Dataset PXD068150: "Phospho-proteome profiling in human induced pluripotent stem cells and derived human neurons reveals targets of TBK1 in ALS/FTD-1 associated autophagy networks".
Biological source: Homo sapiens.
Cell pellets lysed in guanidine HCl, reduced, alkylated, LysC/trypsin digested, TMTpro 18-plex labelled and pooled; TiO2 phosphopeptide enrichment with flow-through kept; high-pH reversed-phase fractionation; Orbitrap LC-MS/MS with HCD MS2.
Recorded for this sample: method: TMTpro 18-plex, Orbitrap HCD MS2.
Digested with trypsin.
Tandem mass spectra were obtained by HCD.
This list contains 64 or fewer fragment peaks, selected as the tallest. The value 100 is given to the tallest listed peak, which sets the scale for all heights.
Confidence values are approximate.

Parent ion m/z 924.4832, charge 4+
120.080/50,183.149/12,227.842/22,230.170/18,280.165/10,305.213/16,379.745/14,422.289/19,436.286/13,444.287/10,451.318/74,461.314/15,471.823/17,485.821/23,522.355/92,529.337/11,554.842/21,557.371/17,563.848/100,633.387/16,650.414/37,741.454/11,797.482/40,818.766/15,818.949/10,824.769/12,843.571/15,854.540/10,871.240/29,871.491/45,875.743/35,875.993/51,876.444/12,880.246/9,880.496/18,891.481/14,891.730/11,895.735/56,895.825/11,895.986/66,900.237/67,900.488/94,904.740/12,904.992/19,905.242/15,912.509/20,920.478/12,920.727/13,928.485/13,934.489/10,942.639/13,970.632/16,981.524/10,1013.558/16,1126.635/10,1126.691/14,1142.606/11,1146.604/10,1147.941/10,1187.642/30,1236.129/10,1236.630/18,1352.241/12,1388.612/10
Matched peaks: 563.848 [b8-H3PO4²⁺] | 522.355 [y2] | 451.318 [y1] | 120.080 [immonium F] | 797.482 [y4] | 650.414 [y3] | 485.821 [b6²⁺] | 912.509 [y5] | 1236.630 [y19²⁺ M+1] | 557.371 [b2-NH3] | 633.387 [y3-NH3] | 1013.558 [y6] | 970.632 [b6] | 305.213 [whole tag] | 461.314 [b1] | 1126.691 [b8-H3PO4] | 379.745 [b4²⁺] | 436.286 [b5²⁺] | 942.639 [a6] | 529.337 [b7²⁺] | 741.454 [b4-NH3] | 818.949 [y12-H2O²⁺] | 1126.635 [y7] | 854.540 [b5-NH3] | 981.524 [y15-H2O²⁺] | 1236.129 [y19²⁺]
Proposed sequence: (tmtpro)-RIPSIVSS(ph)PLNS(ph)PLDRSGIDITDFQAK(tmtpro) (50%); (tmtpro)-RIPSIVSS(ph)PLNSPLDRS(ph)GIDITDFQAK(tmtpro) (45%)
Same sequence; the site is what is uncertain.
From protein: Nuclear pore complex protein Nup153 (NUP153, P49790)